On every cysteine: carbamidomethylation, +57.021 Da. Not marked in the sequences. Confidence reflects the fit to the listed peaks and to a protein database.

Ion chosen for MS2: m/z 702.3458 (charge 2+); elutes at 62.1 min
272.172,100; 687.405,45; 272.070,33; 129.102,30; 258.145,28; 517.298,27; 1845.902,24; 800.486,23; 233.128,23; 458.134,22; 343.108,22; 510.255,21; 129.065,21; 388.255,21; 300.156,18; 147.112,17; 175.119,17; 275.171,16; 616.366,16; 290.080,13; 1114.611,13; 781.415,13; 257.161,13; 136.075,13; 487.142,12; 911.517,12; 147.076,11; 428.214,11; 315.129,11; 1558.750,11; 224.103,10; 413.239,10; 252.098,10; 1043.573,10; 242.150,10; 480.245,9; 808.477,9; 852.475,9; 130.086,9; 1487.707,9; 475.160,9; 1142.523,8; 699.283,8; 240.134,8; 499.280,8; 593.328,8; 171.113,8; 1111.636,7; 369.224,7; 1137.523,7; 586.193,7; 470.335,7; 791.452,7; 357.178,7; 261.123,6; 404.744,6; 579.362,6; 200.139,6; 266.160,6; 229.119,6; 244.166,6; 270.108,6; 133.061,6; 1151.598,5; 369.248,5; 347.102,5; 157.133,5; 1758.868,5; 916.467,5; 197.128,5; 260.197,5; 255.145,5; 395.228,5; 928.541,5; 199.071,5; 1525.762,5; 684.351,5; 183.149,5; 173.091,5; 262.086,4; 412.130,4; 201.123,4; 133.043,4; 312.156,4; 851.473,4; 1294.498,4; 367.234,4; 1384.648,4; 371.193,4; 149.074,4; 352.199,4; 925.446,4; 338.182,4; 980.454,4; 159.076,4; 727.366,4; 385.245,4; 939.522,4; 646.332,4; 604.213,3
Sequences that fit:
#1 ECADQIAVEIQK (confidence 99%)
Theoretical neutral mass: 1402.6762 Da
Precursor error: +0.6 ppm
Backbone bonds with an ion: 10 of 11
Measured neutral mass: 1402.677 Da
Explained peaks:
| m/z | ion |
|---|---|
| 687.405 | y6 |
| 272.070 | b2-18 |
| 129.102 | y1-18 |
| 258.145 | y2-17 |
| 517.298 | y4 |
| 800.486 | y7 |
| 458.134 | b4-18 |
| 343.108 | b3-18 |
| 388.255 | y3 |
| 300.156 | int AVE |
| 147.112 | y1 |
| 275.171 | y2 |
| 616.366 | y5 |
| 290.080 | b2 |
| 1114.611 | y10 |
| 257.161 | y2-18 |
| 911.517 | y8-17 |
| 428.214 | int ADQI |
| 315.129 | int ADQ |
| 413.239 | int IAVE |
| 1043.573 | y9 |
| 130.086 | y1-17 |
| 475.160 | int CADQ |
| 699.283 | b6-18 |
| 586.193 | b5-18 |
| 357.178 | int DQI |
| 347.102 | int CAD |
| 928.541 | y8 |
| 262.086 | a2 |
| 133.043 | immonium C(cam) |
| 371.193 | int EIQ |

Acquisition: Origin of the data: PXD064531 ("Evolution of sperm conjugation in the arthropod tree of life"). Sample conditions: organism: Cuerna striata; material: spermatostyles (pooled from several males); extract: SDS-PAGE gel slice, in-gel tryptic digest; fraction: gel slice 2. The proteins had been digested by trypsin. Acquired on Orbitrap Fusion Lumos.